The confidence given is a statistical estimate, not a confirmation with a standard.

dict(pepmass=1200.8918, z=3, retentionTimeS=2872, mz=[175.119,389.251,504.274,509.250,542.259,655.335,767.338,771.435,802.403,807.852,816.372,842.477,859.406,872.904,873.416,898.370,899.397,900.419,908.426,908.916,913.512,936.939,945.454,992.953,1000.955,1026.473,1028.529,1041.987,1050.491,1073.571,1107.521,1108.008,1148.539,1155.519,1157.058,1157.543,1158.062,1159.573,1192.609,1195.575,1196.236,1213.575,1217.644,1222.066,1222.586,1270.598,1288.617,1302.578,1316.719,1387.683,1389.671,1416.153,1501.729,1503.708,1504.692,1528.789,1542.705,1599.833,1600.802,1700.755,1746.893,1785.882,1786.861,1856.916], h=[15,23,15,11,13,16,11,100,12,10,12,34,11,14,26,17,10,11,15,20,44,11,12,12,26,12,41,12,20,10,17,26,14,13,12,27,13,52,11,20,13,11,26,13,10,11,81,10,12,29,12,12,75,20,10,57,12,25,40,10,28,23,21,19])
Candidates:
- KNHEEEMKEFSNQLAGQVNVEMDAAPAVDLTR (90%)
Formula: C151H242N44O54S2
Theoretical neutral mass: 3599.6984 Da
Error: -12.5 ppm
Matched intensity: 61%
Bond coverage: 22 of 31
From protein: KRT15 protein (KRT15, Q17QL7)
Position in protein: 240-271
Precursor neutral mass: 3599.654 Da
Order not shown by the fragments: K1-E4, S11-Q13, P26-V28, L30-T31
Assigned peaks: 771.435 (y7) | 1288.617 (y12) | 1501.729 (y14) | 1159.573 (y11) | 913.512 (y9) | 1028.529 (y10) | 1600.802 (y15) | 842.477 (y8) | 1387.683 (y13) | 1000.955 (b17^2) | 1785.882 (y17) | 389.251 (y3) | 1050.491 (b18^2) | 1856.916 (y18) | 1107.521 (b19^2) | 898.370 (b7) | 504.274 (y4) | 175.119 (y1) | 908.426 (b15^2) | 872.904 (b14^2) | 1148.539 (b20-NH3^2) | 1155.519 (b9) | 1026.473 (b8) | 1041.987 (b18-NH3^2) | 1157.058 (b20^2) | 816.372 (b13^2) | 509.250 (b4) | 767.338 (b6) | 936.939 (b16^2) | 1270.598 (y12-H2O) | 899.397 (b15-H2O^2) | 1302.578 (b10) | 807.852 (b13-NH3^2)

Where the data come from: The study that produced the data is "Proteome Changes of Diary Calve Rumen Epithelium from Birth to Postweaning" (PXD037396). The origin of the sample is Bos taurus. The sample: strain: Holstein; material: rumen epithelium. Cleaved with trypsin. Acquisition details: instrument Q Exactive HF, fragmentation HCD.